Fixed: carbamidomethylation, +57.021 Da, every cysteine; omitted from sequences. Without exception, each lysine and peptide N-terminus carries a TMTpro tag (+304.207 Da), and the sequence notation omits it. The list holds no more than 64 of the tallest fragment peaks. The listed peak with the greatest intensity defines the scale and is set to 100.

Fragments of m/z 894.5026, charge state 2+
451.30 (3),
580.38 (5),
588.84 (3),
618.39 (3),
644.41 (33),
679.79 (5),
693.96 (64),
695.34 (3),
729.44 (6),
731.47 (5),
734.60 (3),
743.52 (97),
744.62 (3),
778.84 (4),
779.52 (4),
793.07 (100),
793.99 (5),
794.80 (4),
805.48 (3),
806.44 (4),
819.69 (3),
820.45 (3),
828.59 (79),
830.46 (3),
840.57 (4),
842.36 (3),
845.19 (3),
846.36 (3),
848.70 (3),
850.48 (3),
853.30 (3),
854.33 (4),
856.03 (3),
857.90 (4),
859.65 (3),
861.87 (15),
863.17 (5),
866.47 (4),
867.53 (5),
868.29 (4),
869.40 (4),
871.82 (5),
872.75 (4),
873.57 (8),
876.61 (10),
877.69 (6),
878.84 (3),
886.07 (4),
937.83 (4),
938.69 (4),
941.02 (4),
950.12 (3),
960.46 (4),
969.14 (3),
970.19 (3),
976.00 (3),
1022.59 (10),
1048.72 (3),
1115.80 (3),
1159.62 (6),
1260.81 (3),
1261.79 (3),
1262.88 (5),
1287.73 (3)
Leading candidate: ALEIYQHQVVVAN
Confidence in the match: 99%
Formula: C75[13C]7H131N19[15N]2O23
Monoisotopic mass: 1786.9902 Da
Matched intensity: 68%
Backbone bonds with an ion: 9 of 12
Protein's organism: Homo sapiens
Observed mass: 1786.991 Da
Cleavage: one end was not made by the enzyme
Order not fixed by the main ion series: A1-E3, Y5-Q6
Assignments: b_3 = 618.39, b_4 = 731.47, b_6 = 1022.59, b_7 = 1159.62, b_8 = 1287.73, b_8^2 = 644.41, b_9^2 = 693.96, b_10^2 = 743.52, b_11^2 = 793.07, b_12^2 = 828.59, b_5-18 = 876.61, a_5 = 866.47, b_5-18+i = 877.69

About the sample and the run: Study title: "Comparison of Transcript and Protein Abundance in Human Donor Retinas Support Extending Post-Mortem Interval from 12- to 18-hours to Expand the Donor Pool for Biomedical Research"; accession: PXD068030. This sample is of Homo sapiens origin. Recorded for this sample: material: retina (macular punch inferior to fovea); mixed in multiplex: post-mortem interval 12 h and 18 h, 7 donors; fraction: high pH fraction 26% acetonitrile. Enzyme: trypsin. Run on Orbitrap Eclipse, fragmented with CID. Fragment m/z values are accurate only to about 0.5.